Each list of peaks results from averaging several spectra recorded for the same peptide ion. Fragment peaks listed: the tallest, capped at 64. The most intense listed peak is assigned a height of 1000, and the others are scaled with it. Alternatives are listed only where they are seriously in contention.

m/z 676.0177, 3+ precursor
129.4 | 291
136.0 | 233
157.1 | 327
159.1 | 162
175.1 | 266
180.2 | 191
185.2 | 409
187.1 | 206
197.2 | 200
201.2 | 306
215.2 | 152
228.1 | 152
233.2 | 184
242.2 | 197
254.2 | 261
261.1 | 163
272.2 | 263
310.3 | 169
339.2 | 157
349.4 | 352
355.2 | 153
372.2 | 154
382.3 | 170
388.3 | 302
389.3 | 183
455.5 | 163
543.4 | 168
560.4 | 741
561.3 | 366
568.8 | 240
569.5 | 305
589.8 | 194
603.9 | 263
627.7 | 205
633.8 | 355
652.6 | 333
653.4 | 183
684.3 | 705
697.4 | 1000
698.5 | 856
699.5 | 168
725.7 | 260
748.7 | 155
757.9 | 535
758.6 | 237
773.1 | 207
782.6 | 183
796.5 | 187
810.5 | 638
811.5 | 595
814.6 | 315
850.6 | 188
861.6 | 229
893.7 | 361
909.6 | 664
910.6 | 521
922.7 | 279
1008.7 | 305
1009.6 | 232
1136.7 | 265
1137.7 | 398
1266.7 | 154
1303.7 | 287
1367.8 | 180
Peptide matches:
  GALGTLM[+15.9949]TEGAVVIHGDNVR, high, 99%
PTMs: oxidation on M7
Elemental formula: C85H144N26O29S
Calculated monoisotopic mass: 2025.0313 Da
Residues whose order the peaks leave open: G1-L3, G4-L6, T8-E9, G10-A11, G16-D17, N18-V19
Ion assignments:
129.4 | 291 = unassigned
136.0 | 233 = unassigned
157.1 | 327 = y1-H2O
159.1 | 162 = unassigned
175.1 | 266 = y1
180.2 | 191 = unassigned
185.2 | 409 = unassigned
187.1 | 206 = unassigned
197.2 | 200 = unassigned
201.2 | 306 = unassigned
215.2 | 152 = unassigned
228.1 | 152 = unassigned
233.2 | 184 = unassigned
242.2 | 197 = b3
254.2 | 261 = unassigned
261.1 | 163 = unassigned
272.2 | 263 = unassigned
310.3 | 169 = unassigned
339.2 | 157 = unassigned
349.4 | 352 = y6++
355.2 | 153 = unassigned
372.2 | 154 = unassigned
382.3 | 170 = b5-H2O
388.3 | 302 = y3
389.3 | 183 = unassigned
455.5 | 163 = y8++
543.4 | 168 = y5-NH3 or y15+++
560.4 | 741 = y5
561.3 | 366 = y5 M+1
568.8 | 240 = y11++
569.5 | 305 = unassigned
589.8 | 194 = unassigned
603.9 | 263 = unassigned
627.7 | 205 = unassigned
633.8 | 355 = y12++ or y18+++
652.6 | 333 = unassigned
653.4 | 183 = unassigned
684.3 | 705 = y13++
697.4 | 1000 = y6
698.5 | 856 = unassigned
699.5 | 168 = unassigned
725.7 | 260 = unassigned
748.7 | 155 = unassigned
757.9 | 535 = y14++
758.6 | 237 = unassigned
773.1 | 207 = unassigned
782.6 | 183 = unassigned
796.5 | 187 = unassigned
810.5 | 638 = y7
811.5 | 595 = unassigned
814.6 | 315 = unassigned
850.6 | 188 = unassigned
861.6 | 229 = unassigned
893.7 | 361 = unassigned
909.6 | 664 = y8
910.6 | 521 = unassigned
922.7 | 279 = unassigned
1008.7 | 305 = y9
1009.6 | 232 = y9 M+1
1136.7 | 265 = y11
1137.7 | 398 = unassigned
1266.7 | 154 = unassigned
1303.7 | 287 = unassigned
1367.8 | 180 = unassigned

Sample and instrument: This one is from Zea mays. The experiment used HCD for fragmentation. Fragment m/z values are accurate only to about 0.5.